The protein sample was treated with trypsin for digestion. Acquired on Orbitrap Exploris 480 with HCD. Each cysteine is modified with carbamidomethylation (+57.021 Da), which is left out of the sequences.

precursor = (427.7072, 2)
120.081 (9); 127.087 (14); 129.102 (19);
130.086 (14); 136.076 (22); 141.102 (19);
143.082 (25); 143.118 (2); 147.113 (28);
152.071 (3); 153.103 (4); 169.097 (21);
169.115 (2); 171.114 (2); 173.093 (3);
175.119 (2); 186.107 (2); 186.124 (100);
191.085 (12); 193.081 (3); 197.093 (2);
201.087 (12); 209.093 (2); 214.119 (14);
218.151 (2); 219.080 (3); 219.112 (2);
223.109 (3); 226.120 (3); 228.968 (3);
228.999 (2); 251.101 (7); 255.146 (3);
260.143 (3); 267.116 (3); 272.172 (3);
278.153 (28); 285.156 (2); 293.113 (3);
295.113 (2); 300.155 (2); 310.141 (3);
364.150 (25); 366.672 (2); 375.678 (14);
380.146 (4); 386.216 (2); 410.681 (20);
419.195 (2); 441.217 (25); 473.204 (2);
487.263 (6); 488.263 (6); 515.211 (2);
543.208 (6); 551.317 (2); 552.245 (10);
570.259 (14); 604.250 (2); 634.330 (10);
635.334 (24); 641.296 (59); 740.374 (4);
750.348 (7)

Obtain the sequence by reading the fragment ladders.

Precursor: m/z 427.7072; charge: 2+; neutral mass: 853.400 Da.

The y ladder begins at 19.018 (water plus a proton) and is read from the C-terminus:
y1 147.113: +128.095 = K
y2 278.153: +131.040 = M
y3 441.217: +163.064 = Y
y4 570.259: +129.042 = E
y5 641.296: +71.037 = A
End of the y ladder to MH+: 213.11 = tentatively G + R, or N + V, order unknown

b series read N-terminus first; origin at a proton (1.007):
b2 214.119: +213.112 = tentatively G + R, or N + V, order unknown
b3 285.156: +71.037 = A

Combined: [213.112]AEYMK. These steps give only the mass of each gap.

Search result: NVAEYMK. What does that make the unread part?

213.112: NV, 213.111 by calculation
Whole peptide: calculated 853.400 Da, measured 853.400.

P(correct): 99%
Fragment matches: y1 = 147.113, y2 = 278.153, y3 = 441.217, y4 = 570.259, y5 = 641.296, b2 = 214.119, b3 = 285.156, y1-H2O = 129.102, y1-NH3 = 130.086, y2-H2O = 260.143, y4-H2O = 552.245, b2-NH3 = 197.093, a2 = 186.124, precursor-NH3^2+ = 419.195, int(VA-CO) = 143.118, int(VA) = 171.114, int(AE-CO) = 173.093, int(AE) = 201.087, int(YM-CO) = 267.116, int(EY) = 293.113, int(YM) = 295.113, int(VAE) = 300.155, int(AEY) = 364.150, immonium Y = 136.076